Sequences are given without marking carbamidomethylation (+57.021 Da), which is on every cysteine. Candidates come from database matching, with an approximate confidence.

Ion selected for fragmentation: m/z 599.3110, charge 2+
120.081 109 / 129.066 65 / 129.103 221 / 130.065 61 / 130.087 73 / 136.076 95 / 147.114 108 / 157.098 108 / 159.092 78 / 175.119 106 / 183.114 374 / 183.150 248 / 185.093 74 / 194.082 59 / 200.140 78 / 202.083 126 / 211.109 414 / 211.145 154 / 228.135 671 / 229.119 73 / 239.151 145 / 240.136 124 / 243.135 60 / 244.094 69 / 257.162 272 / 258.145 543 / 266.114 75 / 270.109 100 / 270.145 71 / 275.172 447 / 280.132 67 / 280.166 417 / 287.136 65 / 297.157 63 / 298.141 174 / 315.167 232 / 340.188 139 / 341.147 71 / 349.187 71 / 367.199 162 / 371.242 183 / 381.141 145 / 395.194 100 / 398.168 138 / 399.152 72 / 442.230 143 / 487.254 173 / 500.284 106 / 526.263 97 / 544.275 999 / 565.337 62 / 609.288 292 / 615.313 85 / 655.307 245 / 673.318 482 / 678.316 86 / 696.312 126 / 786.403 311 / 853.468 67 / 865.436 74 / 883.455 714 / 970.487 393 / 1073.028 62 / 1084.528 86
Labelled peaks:
y1: 147.11
y2: 275.17
y4: 487.25
y5: 544.28
y6: 673.32
y7: 786.40
y8: 883.46
y8²⁺: 442.23
y9: 970.49
y10: 1084.53
b2: 228.14
b3: 315.17
y1-H2O: 129.10
y1-NH3: 130.09
y2-H2O: 257.16
y2-NH3: 258.15
y5-H2O: 526.26
y6-H2O: 655.31
y8-H2O: 865.44
b2-NH3: 211.11
b3-H2O: 297.16
b3-NH3: 298.14
b4-NH3: 395.19
a2: 200.14
internal SP-CO: 157.10
internal PL-CO: 183.15
internal SP: 185.09
internal NS: 202.08
internal PL: 211.15
internal LE: 243.14
internal DQ: 244.09
internal GPD: 270.11
internal PLE: 340.19
internal PDQ: 341.15
internal GPDQ: 398.17
internal EGPD: 399.15
internal PLEGPD: 609.29
Best match: LNSPLEGPDQK (0.99)
PTMs: none; Chemical formula: C51H84N14O19; Calculated mass: 1196.6037 Da; Intensity explained: 74%; Bond coverage: 9 of 10; Observed mass: 1196.607 Da; Order not shown by the fragments: P8-D9

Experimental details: The sample derives from Homo sapiens. These are HCD spectra.